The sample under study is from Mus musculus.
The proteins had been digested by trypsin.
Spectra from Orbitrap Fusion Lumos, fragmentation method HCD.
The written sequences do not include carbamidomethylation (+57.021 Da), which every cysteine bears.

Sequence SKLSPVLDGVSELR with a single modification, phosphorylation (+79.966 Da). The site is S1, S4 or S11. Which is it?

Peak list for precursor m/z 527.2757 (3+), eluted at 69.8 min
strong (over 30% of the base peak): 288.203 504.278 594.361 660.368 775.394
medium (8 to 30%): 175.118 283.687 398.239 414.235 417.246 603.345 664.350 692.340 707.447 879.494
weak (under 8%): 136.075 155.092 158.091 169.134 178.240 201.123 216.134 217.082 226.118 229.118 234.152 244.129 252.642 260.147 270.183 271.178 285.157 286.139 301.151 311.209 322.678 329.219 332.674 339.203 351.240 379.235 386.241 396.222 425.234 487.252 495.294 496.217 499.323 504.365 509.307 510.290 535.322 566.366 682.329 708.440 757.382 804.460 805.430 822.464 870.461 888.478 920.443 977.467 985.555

b2 at 216.134 and b3 at 329.219: consistent with S4, not with S1. The observation of y4 at 504.278, y6 at 660.368 and y7 at 775.394 is consistent with S4 and inconsistent with S11. The modification sits at S4, so the peptide is SKLS(ph)PVLDGVSELR.

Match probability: 0.99
Fragment matches: {"175.118": "y1", "288.203": "y2", "417.246": "y3", "504.278": "y4", "252.642": "y4++", "603.345": "y5", "660.368": "y6", "775.394": "y7", "888.478": "y8", "216.134": "b2", "329.219": "b3", "496.217": "b4", "692.340": "b6", "805.430": "b7", "920.443": "b8", "977.467": "b9", "158.091": "y1-NH3", "271.178": "y2-NH3", "487.252": "y4-NH3", "244.129": "y4-NH3++", "757.382": "y7-H2O", "870.461": "y8-H2O", "311.209": "b3-H2O", "398.239": "b4-H3PO4", "495.294": "b5-H3PO4", "594.361": "b6-H3PO4", "707.447": "b7-H3PO4", "822.464": "b8-H3PO4", "879.494": "b9-H3PO4", "201.123": "internal LD-CO", "217.082": "internal SE", "229.118": "internal LD", "286.139": "internal LDG"}